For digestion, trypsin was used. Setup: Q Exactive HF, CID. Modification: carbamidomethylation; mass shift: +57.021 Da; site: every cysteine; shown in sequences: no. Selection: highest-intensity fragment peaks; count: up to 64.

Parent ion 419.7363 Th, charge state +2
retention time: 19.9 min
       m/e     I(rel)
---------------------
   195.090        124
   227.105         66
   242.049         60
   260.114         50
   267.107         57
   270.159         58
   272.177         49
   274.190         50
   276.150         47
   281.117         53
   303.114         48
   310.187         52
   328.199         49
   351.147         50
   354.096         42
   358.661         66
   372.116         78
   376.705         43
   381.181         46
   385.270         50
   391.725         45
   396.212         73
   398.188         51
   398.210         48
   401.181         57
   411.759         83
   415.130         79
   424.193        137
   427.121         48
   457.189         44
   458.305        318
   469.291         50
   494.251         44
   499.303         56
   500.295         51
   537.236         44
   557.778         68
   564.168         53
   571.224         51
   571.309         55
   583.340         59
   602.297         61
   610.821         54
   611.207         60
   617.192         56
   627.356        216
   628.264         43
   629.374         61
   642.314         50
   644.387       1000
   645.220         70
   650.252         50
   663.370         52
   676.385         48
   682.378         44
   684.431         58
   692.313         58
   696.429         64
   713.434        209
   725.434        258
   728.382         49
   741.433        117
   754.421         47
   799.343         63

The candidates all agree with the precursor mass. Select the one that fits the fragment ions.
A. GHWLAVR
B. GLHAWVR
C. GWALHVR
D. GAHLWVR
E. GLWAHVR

A, which is GHWLAVR. Per candidate, the matched b and y ions number 5 for A, 1 for B, 1 for C, 1 for D and 1 for E.

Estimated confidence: 90%
Ions assigned:
| m/z | ion |
|---|---|
| 195.09 | b2 |
| 274.19 | y2 |
| 328.20 | y3-17 |
| 458.31 | y4 |
| 494.25 | b4 |
| 627.36 | y5-17 |
| 644.39 | y5 |